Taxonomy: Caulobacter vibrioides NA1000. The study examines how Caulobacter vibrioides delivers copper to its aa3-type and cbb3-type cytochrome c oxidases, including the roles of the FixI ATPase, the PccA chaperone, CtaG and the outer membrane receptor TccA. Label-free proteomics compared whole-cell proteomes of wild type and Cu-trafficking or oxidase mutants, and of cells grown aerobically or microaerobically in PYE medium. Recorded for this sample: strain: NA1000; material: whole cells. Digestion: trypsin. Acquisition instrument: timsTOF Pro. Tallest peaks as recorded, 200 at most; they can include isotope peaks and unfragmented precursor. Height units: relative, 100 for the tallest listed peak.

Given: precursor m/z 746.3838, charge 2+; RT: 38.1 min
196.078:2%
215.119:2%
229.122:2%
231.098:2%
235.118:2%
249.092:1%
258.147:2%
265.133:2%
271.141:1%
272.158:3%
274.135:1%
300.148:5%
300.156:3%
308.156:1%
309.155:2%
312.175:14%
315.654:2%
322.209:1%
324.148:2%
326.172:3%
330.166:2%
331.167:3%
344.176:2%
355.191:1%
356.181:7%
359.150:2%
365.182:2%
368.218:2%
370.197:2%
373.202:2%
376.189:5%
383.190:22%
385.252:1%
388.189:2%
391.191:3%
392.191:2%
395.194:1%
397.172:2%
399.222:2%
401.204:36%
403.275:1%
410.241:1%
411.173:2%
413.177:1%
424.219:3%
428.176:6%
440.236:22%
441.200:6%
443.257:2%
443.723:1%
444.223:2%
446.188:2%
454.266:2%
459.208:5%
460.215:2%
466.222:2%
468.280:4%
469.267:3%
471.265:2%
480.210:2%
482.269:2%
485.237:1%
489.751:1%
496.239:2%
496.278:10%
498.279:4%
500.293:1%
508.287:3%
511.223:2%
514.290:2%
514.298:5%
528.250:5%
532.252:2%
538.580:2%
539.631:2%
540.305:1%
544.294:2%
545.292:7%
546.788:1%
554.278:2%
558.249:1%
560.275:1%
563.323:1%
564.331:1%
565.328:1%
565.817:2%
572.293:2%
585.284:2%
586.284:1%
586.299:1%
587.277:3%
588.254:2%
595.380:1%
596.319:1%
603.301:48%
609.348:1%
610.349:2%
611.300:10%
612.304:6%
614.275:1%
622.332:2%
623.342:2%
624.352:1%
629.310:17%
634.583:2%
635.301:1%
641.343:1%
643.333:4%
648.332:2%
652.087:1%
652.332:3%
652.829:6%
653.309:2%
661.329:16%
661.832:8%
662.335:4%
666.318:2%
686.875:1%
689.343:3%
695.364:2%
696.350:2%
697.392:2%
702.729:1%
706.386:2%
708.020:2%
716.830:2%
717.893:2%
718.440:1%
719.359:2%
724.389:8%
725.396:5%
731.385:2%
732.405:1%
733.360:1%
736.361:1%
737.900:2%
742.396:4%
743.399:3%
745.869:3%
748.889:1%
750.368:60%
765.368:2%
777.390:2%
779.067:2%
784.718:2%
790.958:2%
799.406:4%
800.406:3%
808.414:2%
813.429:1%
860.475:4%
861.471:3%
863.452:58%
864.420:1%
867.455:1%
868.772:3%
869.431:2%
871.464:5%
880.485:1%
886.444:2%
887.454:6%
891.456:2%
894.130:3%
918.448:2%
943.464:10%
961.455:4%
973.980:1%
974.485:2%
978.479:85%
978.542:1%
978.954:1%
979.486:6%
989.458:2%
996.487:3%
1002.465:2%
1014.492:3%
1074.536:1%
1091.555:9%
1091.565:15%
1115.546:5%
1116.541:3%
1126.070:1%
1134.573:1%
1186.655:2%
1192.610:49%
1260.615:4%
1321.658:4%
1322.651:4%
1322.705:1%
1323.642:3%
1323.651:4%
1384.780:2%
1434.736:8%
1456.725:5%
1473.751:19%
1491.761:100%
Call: GIETIDLFYQHR (0.99)
Modifications: none
Molecular formula: C68H102N18O20
Explained intensity: 63%
Backbone bonds with an ion: 10 of 11
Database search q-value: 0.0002
Protein's organism: Caulobacter vibrioides
Observed mass: 1490.753 Da
Specificity: one end was not made by the enzyme
Residues the ladder does not order: H11-R12
Fragment ions: 231.098 -> internal ET, 272.158 -> a3, 300.156 -> b3, 312.175 -> y2, 330.166 -> internal TID, 376.189 -> internal DLF, 383.190 -> b4-H2O, 401.204 -> b4, 440.236 -> y3, 459.208 -> internal ETID, 460.215 -> internal ETID isotope, 496.278 -> b5-H2O, 514.290 -> b5, 603.301 -> y4, 611.300 -> b6-H2O, 612.304 -> b6-H2O isotope, 629.310 -> b6, 652.332 -> y10-H2O^2+, 661.329 -> y10^2+, 661.832 -> y10^2+ isotope, 662.335 -> y10^2+ 2nd isotope, 724.389 -> b7-H2O, 725.396 -> b7-H2O isotope, 742.396 -> b7, 743.399 -> b7 isotope, 750.368 -> y5, 863.452 -> y6, 871.464 -> b8-H2O, 961.455 -> y7-NH3, 978.479 -> y7, 979.486 -> y7 isotope, 1074.536 -> y8-NH3, 1091.565 -> y8, 1192.610 -> y9, 1321.658 -> y10, 1322.651 -> y10 isotope, 1323.651 -> y10 2nd isotope, 1434.736 -> y11, 1491.761 -> precursor